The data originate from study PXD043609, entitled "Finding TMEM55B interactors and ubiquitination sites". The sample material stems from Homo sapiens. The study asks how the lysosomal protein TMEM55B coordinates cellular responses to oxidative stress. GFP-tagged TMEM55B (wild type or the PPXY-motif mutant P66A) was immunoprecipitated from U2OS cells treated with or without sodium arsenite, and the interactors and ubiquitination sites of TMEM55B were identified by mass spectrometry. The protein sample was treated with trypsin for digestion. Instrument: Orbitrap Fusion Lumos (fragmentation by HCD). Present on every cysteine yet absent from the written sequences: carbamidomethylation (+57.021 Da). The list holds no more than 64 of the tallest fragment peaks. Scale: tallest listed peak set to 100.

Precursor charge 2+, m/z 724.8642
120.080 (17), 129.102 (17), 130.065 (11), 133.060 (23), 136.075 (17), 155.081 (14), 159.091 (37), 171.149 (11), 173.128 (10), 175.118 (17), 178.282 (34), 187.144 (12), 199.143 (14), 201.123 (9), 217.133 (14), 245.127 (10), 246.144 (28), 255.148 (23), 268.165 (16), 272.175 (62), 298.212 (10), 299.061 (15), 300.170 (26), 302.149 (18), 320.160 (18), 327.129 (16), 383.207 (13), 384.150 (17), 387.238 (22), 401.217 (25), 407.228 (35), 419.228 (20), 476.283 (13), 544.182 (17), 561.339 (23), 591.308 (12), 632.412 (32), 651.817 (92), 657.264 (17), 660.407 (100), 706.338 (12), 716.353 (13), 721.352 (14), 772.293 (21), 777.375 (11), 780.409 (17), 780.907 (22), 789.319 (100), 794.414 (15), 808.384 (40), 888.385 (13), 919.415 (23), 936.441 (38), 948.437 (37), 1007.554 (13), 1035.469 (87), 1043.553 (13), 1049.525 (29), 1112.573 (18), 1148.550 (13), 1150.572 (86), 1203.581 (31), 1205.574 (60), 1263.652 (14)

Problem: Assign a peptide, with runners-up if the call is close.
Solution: KITAFVPNDGCLN 99%

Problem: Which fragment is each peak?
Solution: 120.080 immonium F, 133.060 y_1, 246.144 y_2, 302.149 int. TAF-H2O, 320.160 int. TAF, 327.129 int. PND, 384.150 int. PNDG, 419.228 int. TAFV, 544.182 int. PNDGC, 561.339 b_5, 632.412 a_6, 657.264 int. PNDGCL, 660.407 b_6, 716.353 prec-NH3++, 772.293 y_7-NH3, 789.319 y_7, 888.385 y_8, 1043.553 b_10, 1203.581 b_11

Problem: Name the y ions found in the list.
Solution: y1, y2, y7 and y8.

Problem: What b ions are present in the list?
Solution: b5, b6, b10 and b11.